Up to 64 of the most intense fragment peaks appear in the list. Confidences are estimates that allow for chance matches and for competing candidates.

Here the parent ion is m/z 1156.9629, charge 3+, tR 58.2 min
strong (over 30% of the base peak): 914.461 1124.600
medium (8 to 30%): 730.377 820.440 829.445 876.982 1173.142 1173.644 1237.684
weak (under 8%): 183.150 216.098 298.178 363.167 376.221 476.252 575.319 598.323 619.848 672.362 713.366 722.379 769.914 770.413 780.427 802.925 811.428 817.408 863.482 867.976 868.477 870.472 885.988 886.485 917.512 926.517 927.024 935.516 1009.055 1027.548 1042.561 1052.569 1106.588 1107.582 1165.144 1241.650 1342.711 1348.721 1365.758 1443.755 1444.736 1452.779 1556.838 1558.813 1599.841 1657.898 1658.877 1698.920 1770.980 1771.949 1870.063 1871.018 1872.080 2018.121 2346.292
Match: LNEAAVTVSREATTLTIVFSQLPLPSPQETQK
Match confidence: firm
Other contenders: -
Mods: none | Chemical formula: C153H254N40O51 | Error: +4.5 ppm | Bonds covered: 17 of 31 | Order taken from the database: L1-V6, T7-A12, P27-E29, T30-K32
Peak annotations: 376.221 -> y3, 730.377 -> y6, 817.408 -> y7, 914.461 -> y8, 1027.548 -> y9, 1124.600 -> y10, 1237.684 -> y11, 1365.758 -> y12, 1452.779 -> y13, 1599.841 -> y14, 1698.920 -> y15, 598.323 -> b6, 1241.650 -> b12, 1342.711 -> b13, 1443.755 -> b14, 722.379 -> b14++, 1556.838 -> b15, 1657.898 -> b16, 829.445 -> b16++, 1770.980 -> b17, 885.988 -> b17++, 935.516 -> b18++, 1009.055 -> b19++, 1052.569 -> b20++, 1173.142 -> b22++, 1106.588 -> y10-H2O, 1107.582 -> y10-NH3, 1348.721 -> y12-NH3, 780.427 -> b8-H2O, 713.366 -> b14-H2O++, 769.914 -> b15-H2O++, 770.413 -> b15-NH3++, 820.440 -> b16-H2O++, 876.982 -> b17-H2O++, 926.517 -> b18-H2O++, 216.098 -> int. SQ, 298.178 -> int. LPS, 363.167 -> int. FSQ, 476.252 -> int. FSQL, 886.485 -> b17++ isotope, 927.024 -> b18-H2O++ isotope, 1173.644 -> b22++ isotope

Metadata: Organism of origin: Homo sapiens. The peptides come from proteins digested with trypsin. Fragmentation by HCD.